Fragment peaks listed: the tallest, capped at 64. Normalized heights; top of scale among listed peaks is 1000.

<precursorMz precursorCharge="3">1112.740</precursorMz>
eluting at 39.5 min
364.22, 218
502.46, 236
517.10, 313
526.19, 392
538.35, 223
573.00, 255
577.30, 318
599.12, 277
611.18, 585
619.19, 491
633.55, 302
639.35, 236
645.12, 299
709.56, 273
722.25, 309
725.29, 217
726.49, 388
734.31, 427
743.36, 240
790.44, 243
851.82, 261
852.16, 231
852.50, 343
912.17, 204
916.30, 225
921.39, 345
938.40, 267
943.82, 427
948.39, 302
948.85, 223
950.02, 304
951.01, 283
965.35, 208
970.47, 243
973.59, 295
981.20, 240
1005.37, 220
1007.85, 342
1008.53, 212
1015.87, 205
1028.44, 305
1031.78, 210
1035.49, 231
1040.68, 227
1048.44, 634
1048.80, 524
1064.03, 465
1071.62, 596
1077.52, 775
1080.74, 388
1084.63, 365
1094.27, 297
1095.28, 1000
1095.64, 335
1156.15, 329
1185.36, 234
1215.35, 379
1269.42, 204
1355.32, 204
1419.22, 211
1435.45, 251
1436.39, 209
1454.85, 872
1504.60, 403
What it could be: {"VASAVDDEDEDEDEDEDEDEDEEDERHR": "90%"}
Mods: none
Monoisotopic mass: 3335.2101 Da
Share of listed intensity explained: 11%
Bonds covered: 6 of 27
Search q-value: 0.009
Neutral mass: 3335.198 Da
Residues the ladder does not order: V1-A4, D6-E12, D13-D15, E16-D21, E22-E25, R26-R28
Assigned peaks: 1454.85 -> y23++, 1504.60 -> y24++, 851.82 -> y13++, 1435.45 -> b25++, 970.47 -> y7+, 1031.78 -> y16++

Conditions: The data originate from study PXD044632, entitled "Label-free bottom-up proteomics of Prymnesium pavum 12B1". Sampled organism(s): Prymnesium parvum. The sample: strain: 12B1; material: lyophilized cell pellet; extract: tryptic peptides (urea/SDS lysate). Cleavage enzyme: trypsin. Which instrument and fragmentation? Orbitrap Fusion and CID. Expect fragment mass errors of up to 0.5 m/z.